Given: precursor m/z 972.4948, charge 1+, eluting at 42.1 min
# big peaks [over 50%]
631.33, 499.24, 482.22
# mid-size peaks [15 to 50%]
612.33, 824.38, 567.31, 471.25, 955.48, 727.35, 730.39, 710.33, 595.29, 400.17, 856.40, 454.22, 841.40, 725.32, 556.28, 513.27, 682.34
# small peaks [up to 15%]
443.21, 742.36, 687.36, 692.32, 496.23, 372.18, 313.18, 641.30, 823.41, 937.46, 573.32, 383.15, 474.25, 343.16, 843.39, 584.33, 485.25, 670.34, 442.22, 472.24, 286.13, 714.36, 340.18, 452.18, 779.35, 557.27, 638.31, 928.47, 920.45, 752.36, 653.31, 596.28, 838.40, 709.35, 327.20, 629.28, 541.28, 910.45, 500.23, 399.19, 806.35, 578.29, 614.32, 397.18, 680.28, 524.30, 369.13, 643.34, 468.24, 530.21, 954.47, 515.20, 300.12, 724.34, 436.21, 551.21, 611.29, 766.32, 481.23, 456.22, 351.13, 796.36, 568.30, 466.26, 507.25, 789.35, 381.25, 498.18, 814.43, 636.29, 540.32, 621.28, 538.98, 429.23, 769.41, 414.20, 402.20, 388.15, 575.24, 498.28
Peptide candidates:
1. GEVNVLDNL, probability 99%
Modifications: none | Molecular formula: C41H69N11O16 | Error: -5.0 ppm | Cleavages seen: 6 of 8 | Taxon: Homo sapiens | Observed mass: 971.488 Da | Order taken from the database: G1-V3
Explained peaks:
286.13  b3
313.18  VNV internal
327.20  NVL internal
343.16  y3-H2O
372.18  a4
383.15  b4-NH3
400.17  b4
442.22  EVNV internal
471.25  a5
474.25  y4
481.23  b5-H2O
482.22  b5-NH3
499.24  b5
556.28  y5-NH3
573.32  y5
584.33  a6
595.29  b6-NH3
612.33  b6
670.34  y6-NH3
687.36  y6
709.35  b7-H2O
710.33  b7-NH3
727.35  b7
769.41  y7-NH3
824.38  b8-NH3
841.40  b8
954.47  parent-H2O
955.48  parent-NH3

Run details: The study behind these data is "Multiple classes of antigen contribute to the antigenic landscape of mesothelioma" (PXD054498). The origin of the sample is Homo sapiens. Sample conditions: material: pleural effusion cells; clinical group: epithelioid malignant pleural mesothelioma; extract: HLA class I peptides (W6/32 immunoprecipitation). Digestion enzyme: none used. The data come from Bruker Daltonics timsTOF series.